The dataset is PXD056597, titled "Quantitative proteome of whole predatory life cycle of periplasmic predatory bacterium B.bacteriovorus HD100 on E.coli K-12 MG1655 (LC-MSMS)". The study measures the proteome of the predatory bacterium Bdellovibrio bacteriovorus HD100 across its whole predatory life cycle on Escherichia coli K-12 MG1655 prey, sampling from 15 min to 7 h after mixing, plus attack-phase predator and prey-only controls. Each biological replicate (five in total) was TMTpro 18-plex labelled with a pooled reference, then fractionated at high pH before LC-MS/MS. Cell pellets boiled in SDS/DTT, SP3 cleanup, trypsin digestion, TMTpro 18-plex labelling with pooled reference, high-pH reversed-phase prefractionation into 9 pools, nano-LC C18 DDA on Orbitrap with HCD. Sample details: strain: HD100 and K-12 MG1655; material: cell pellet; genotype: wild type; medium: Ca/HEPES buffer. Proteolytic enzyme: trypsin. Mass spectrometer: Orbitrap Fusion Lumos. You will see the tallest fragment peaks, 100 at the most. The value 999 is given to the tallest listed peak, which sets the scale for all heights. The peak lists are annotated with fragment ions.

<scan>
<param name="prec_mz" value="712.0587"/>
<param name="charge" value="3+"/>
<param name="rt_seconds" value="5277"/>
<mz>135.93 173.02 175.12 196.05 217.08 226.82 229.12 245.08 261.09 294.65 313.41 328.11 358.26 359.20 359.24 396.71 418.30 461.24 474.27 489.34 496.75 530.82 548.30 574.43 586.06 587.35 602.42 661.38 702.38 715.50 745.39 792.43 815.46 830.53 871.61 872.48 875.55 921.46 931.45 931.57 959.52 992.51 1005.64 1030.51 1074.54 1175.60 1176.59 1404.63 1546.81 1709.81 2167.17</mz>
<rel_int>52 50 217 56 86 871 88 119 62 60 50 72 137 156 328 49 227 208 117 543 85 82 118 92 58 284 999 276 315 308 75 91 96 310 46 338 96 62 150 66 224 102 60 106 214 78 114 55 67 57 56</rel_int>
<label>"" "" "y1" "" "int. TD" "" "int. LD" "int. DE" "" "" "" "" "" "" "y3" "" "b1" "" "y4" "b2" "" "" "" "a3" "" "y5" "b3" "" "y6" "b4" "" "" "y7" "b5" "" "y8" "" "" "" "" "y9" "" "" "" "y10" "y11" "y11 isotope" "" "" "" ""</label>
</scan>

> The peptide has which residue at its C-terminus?
Arginine (R)

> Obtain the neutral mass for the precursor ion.
By the relation M = (m/z − 1.00728) × 3, M is 2133.154 Da.

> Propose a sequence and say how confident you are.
{"(+304.21)-LALLDETDSGLDIDALR": 0.99}

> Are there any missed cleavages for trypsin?
It has none.